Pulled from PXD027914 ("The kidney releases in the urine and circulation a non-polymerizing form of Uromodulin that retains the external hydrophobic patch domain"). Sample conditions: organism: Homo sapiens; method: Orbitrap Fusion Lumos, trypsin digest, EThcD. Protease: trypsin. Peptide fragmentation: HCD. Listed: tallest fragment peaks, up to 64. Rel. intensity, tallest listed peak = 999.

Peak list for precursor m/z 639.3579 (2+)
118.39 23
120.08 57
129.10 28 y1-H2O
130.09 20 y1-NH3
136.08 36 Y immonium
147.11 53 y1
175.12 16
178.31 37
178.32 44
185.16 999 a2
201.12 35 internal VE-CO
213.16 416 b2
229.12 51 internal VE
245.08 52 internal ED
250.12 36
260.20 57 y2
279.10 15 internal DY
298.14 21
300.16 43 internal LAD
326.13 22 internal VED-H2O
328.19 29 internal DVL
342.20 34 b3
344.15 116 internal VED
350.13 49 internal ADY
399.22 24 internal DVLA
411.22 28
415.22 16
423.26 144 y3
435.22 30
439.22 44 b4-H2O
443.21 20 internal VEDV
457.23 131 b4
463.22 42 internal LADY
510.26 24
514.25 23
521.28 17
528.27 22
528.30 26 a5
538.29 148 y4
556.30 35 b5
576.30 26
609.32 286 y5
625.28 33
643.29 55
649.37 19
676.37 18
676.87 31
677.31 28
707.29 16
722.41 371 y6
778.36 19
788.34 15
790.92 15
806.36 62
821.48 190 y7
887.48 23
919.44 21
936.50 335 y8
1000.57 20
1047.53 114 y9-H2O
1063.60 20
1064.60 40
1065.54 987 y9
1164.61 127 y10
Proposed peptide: LVEDVLADYLK [fairly high]
Chemical formula: C59H96N12O19; Error: +7.6 ppm; Bond coverage: 10 of 10; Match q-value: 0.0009; Precursor neutral mass: 1276.701 Da; Residues whose order the peaks leave open: none